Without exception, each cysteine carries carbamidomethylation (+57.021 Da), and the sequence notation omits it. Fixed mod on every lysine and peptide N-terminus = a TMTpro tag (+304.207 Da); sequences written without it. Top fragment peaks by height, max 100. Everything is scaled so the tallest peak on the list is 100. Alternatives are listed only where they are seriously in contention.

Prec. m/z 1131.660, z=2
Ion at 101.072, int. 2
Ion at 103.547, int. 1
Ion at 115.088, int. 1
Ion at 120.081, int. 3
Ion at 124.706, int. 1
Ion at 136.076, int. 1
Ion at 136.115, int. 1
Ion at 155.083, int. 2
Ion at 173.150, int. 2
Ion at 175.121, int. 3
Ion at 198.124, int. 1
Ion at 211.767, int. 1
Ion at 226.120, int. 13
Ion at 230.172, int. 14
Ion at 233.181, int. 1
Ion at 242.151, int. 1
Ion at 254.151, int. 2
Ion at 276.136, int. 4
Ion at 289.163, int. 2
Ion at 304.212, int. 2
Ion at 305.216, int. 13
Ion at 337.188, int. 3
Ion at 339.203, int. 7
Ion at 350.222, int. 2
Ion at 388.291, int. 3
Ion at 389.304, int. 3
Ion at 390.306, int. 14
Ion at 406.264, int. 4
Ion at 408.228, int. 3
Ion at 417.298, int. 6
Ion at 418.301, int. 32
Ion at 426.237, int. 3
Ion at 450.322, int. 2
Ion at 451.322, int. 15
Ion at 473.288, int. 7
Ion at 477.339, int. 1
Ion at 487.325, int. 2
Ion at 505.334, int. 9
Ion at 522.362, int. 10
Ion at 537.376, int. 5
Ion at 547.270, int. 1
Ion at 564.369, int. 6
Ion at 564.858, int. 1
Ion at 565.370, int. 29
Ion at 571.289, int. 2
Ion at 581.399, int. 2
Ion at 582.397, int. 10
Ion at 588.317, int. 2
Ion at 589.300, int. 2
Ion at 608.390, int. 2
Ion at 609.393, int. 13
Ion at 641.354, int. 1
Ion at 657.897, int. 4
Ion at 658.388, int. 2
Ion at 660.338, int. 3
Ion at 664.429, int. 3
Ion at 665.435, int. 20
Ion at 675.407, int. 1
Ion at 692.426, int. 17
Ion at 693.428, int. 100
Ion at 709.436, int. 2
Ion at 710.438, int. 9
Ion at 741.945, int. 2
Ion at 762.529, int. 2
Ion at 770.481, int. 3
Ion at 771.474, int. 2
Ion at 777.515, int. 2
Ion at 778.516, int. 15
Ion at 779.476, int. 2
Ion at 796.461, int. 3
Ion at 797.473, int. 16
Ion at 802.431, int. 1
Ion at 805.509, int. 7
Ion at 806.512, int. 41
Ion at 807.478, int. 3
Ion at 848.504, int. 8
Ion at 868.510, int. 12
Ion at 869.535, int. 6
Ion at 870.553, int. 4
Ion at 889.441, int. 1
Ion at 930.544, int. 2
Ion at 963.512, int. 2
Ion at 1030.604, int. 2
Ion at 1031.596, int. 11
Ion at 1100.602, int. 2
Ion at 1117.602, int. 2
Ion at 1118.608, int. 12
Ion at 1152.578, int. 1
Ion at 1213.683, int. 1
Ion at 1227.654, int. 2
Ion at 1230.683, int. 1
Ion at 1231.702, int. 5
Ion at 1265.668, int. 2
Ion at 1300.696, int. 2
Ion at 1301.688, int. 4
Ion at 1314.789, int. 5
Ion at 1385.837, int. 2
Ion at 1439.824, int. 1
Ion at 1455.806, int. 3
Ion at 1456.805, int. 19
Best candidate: LFQIPQISYASTSAK (0.99)
Mods: only the fixed ones; Chemical formula: C92[13C]14H170N20[15N]4O29; Intensity explained: 70%; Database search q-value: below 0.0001; Order not fixed by the main ion series: P5-Q6, S8-Y9
Peak labels: Q immonium at 101.072, F immonium at 120.081, Y immonium at 136.076, internal-PQ-CO at 198.124, internal-PQ at 226.120, internal-QI at 242.151, internal-FQ at 276.136, whole tag at 305.216, internal-QIP at 339.203, a(1) at 390.306, b(1) at 418.301, internal-PQIS at 426.237, y(1) at 451.322, y(2)-NH3 at 505.334, y(2) at 522.362, a(2) at 537.376, b(2) at 565.370, internal-PQISY at 589.300, y(3) at 609.393, internal-PQISYA at 660.338, a(3) at 665.435, y(4)-H2O at 692.426, b(3) at 693.428, y(4) at 710.438, a(4) at 778.516, y(5) at 797.473, b(4) at 806.512, y(6) at 868.510, y(8)-H2O at 1100.602, y(8) at 1118.608, y(9)-H2O at 1213.683, y(9) at 1231.702, y(11) at 1456.805

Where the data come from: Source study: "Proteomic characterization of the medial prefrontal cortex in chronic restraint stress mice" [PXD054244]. Organism of origin: Mus musculus. Conditions of this sample: material: medial prefrontal cortex. Digestion enzyme: trypsin. Recorded on Orbitrap Fusion Lumos.